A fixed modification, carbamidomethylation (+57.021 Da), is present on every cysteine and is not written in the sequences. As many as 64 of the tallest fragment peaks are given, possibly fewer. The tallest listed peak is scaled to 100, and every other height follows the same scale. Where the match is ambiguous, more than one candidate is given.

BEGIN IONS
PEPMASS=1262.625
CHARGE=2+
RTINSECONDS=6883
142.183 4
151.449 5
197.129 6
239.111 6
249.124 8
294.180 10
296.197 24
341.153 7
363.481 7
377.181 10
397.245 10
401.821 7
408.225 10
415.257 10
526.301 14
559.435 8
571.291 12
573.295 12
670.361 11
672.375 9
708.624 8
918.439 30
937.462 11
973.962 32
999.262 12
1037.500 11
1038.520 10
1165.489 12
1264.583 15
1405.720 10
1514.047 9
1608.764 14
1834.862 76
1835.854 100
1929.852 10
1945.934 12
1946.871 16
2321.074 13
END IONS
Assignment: LTVTFQPENGGETITHEVYNFK, probability 90%
Modified residues: none | Chemical formula: C114H170N28O37 | Bonds covered: 8 of 21 | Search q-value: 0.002 | Measured neutral mass: 2523.235 Da | Residues the ladder does not order: L1-T4, F5-Q6, P7-E8, N9-I14, T15-E17, F21-K22
Fragment annotation:
1835.854 → y16 iso1
1834.862 → y16
918.439 → y7-H2O
296.197 → b3-H2O
1608.764 → y14
571.291 → y4
1037.500 → y8
670.361 → y5
377.181 → internal-TFQ
408.225 → y3
397.245 → b4-H2O
294.180 → y2
415.257 → b4
672.375 → b6-H2O
197.129 → b2-H2O

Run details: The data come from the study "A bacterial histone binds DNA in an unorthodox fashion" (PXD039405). Sample conditions: organism: Bdellovibrio bacteriovorus; material: cells; extract: whole cell extract; method: Q Exactive, HCD, 120 min gradient. Protease for the digest: trypsin. The spectra were recorded with HCD fragmentation.